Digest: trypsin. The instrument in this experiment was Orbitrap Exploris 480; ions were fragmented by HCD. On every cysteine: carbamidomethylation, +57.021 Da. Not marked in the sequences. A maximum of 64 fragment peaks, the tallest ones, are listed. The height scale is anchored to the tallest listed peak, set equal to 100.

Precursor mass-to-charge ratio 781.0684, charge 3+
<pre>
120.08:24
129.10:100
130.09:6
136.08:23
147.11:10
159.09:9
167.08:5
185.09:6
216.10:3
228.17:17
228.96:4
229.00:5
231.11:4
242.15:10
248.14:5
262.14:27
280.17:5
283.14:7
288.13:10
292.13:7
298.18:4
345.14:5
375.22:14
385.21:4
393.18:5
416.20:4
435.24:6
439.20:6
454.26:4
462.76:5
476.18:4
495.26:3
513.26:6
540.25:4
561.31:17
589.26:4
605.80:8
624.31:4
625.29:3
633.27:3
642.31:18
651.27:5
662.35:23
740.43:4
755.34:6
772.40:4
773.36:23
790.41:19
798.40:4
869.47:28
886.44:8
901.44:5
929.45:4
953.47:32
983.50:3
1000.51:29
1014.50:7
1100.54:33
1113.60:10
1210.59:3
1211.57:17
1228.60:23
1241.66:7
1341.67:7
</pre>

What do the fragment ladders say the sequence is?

Precursor m/z 781.0684 at 3+ works out to 2340.183 Da neutral mass.

y ions read from the C-terminal end; the starting point is water plus a proton (19.018):
y1 147.11: +128.09 = K
y2 262.14: +115.03 = D
y3 375.22: +113.08 = L/I
y4 561.31: +186.09 = W
y5 662.35: +101.04 = T
y6 790.41: +128.06 = Q
y7 953.47: +163.06 = Y
y8 1100.54: +147.07 = F
y9 1228.60: +128.06 = Q
y10 1341.67: +113.07 = L/I
Remaining mass between the last y ion and MH+: 999.52 = unidentified residues

The b series is read from the N-terminus and starts from a proton (1.007):
b2 228.17: +227.16 = perhaps K + V (order unknown)
b? 740.43: +512.26 = unidentified residues
b? 869.47: +129.04 = E
b? 1000.51: +131.04 = M
b? 1113.60: +113.09 = L/I
b? 1241.66: +128.06 = Q

The steps fix <227.16><512.26>EMLQFYQTWLDK, where a mass stands for residues that they leave open. Read L as L or I.

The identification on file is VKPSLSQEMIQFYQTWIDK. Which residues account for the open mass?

The gap of 227.16 is VK, calculated 227.163.
The gap of 512.26 is PSLSQ, calculated 512.259.
Whole peptide: calculated 2340.182 Da, measured 2340.183.

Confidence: 99%
Peak identities: 120.08 F immonium, 129.10 y(1)-H2O, 130.09 y(1)-NH3, 136.08 Y immonium, 147.11 y(1), 159.09 W immonium, 167.08 PS-H2O internal, 185.09 PS internal, 216.10 SQ internal, 228.17 b(2), 242.15 IQ internal, 262.14 y(2), 288.13 TW internal, 292.13 YQ internal, 298.18 b(6)-NH3++, 375.22 y(3), 385.21 PSLS internal, 393.18 YQT internal, 435.24 b(8)++, 439.20 QFY internal, 513.26 PSLSQ internal, 540.25 FYQT internal, 561.31 y(4), 605.80 y(9)-H2O++, 642.31 PSLSQE internal, 662.35 y(5), 740.43 b(7), 772.40 y(6)-H2O, 790.41 y(6), 869.47 b(8), 953.47 y(7), 1000.51 b(9), 1100.54 y(8), 1113.60 b(10), 1210.59 y(9)-H2O, 1211.57 y(9)-NH3, 1228.60 y(9), 1241.66 b(11), 1341.67 y(10)